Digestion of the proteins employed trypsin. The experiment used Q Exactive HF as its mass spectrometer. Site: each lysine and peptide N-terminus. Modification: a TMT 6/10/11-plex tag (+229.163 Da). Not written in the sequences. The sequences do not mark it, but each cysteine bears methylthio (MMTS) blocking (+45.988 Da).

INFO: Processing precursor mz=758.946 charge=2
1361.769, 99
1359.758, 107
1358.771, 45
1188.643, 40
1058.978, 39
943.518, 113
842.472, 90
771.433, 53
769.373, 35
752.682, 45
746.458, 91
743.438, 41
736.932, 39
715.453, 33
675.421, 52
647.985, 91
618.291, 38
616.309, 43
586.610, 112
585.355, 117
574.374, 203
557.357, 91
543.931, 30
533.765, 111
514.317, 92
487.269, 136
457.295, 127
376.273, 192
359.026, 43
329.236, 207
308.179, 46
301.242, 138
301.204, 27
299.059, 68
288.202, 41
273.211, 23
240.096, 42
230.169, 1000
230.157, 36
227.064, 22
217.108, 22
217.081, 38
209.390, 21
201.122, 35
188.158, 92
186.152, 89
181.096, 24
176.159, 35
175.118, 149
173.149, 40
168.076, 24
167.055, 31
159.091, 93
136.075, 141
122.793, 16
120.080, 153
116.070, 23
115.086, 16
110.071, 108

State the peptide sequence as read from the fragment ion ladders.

The neutral mass of the precursor (m/z 758.946, 2+) is 1515.877 Da.

The y-ion series, read from the C-terminus, with a start of 19.018 (water plus a proton):
y1 376.273: +357.255 = K(+229.16)
y3 574.374: +198.101 = possibly P + T
y4 675.421: +101.047 = T
y5 746.458: +71.037 = A
y? 1188.643: +442.185 = unidentified residues
Gap between the last y ion and the whole peptide (MH+): 328.24 = V with the terminal +229.16

Series: b; read from: N-terminus; start: a proton (1.007):
b1 329.236: +328.229 = V with the terminal +229.16
b2 457.295: +128.059 = Q
b3 514.317: +57.022 = G
b4 585.355: +71.038 = A
b5 771.433: +186.078 = W
b6 842.472: +71.039 = A
b7 943.518: +101.046 = T
Gap between the last b ion and the whole peptide (MH+, less water): 555.36 = unidentified residues

So far the sequence reads VQGAWAT[198.101]K, with masses in place of the unread parts.

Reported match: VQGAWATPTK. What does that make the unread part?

198.101 Da is PT, whose residues add up to 198.100.
The whole peptide comes to 1515.882 Da, against 1515.877 measured.

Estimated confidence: 0.99
Labelled peaks: 376.273 = y1, 574.374 = y3, 675.421 = y4, 746.458 = y5, 1188.643 = y9, 329.236 = b1, 457.295 = b2, 514.317 = b3, 585.355 = b4, 771.433 = b5, 842.472 = b6, 943.518 = b7, 301.242 = a1, 557.357 = a4, 743.438 = a5, 159.091 = imm(W), 230.169 = intact tag